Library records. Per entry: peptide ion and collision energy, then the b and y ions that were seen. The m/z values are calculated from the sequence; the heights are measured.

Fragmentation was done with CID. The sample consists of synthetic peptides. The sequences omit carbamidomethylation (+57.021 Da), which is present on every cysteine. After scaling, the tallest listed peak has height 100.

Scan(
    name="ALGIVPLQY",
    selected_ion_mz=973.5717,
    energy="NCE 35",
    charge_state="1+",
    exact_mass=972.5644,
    peaks=[
    (310.1397, 4, "y2"),
    (423.2238, 2, "y3"),
    (454.3024, 5, "b5"),
    (520.2766, 100, "y4"),
    (551.3552, 3, "b6"),
    (619.3450, 11, "y5"),
    (664.4392, 8, "b7"),
    (789.4505, 4, "y7"),
    (792.4978, 36, "b8")
]
)

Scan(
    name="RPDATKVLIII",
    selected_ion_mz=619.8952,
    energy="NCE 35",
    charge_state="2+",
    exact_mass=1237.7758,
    peaks=[
    (245.1860, 6, "y2"),
    (254.1611, 3, "b2"),
    (349.7624, 2, "y6^2"),
    (369.1881, 3, "b3"),
    (384.7218, 1, "b7^2"),
    (440.2252, 2, "b4"),
    (441.2638, 7, "b8^2"),
    (471.3541, 2, "y4"),
    (497.8058, 47, "b9^2"),
    (541.2729, 22, "b5"),
    (541.8446, 3, "y10^2"),
    (554.3478, 100, "b10^2"),
    (669.3679, 3, "b6"),
    (768.4363, 2, "b7"),
    (870.6023, 2, "y8"),
    (881.5203, 7, "b8"),
    (994.6044, 18, "b9"),
    (1107.6885, 4, "b10")
]
)

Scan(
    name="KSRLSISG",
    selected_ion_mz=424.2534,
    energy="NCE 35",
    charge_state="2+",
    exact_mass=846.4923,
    peaks=[
    (163.0713, 42, "y2"),
    (276.1554, 4, "y3"),
    (286.6794, 4, "b5^2"),
    (343.2214, 73, "b6^2"),
    (363.1874, 4, "y4"),
    (372.2354, 8, "b3"),
    (386.7374, 100, "b7^2"),
    (485.3195, 8, "b4"),
    (572.3515, 8, "b5"),
    (632.3726, 12, "y6"),
    (685.4355, 50, "b6"),
    (719.4046, 88, "y7")
]
)

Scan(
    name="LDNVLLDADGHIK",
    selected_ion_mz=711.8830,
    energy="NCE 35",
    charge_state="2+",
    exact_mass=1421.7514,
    peaks=[
    (229.1183, 2, "b2"),
    (260.1969, 3, "y2"),
    (343.1612, 13, "b3"),
    (397.2558, 10, "y3"),
    (442.2296, 22, "b4"),
    (454.2773, 12, "y4"),
    (491.2718, 2, "y9^2"),
    (540.8060, 2, "y10^2"),
    (555.3137, 22, "b5"),
    (569.3042, 11, "y5"),
    (582.2882, 2, "b11^2"),
    (597.8275, 32, "y11^2"),
    (640.3413, 31, "y6"),
    (655.3409, 9, "y12^2"),
    (668.3978, 13, "b6"),
    (755.3682, 76, "y7"),
    (783.4247, 8, "b7"),
    (854.4618, 4, "b8"),
    (868.4523, 98, "y8"),
    (969.4888, 6, "b9"),
    (981.5364, 100, "y9"),
    (1026.5103, 1, "b10"),
    (1080.6047, 11, "y10"),
    (1163.5691, 9, "b11"),
    (1194.6477, 3, "y11"),
    (1276.6532, 12, "b12")
]
)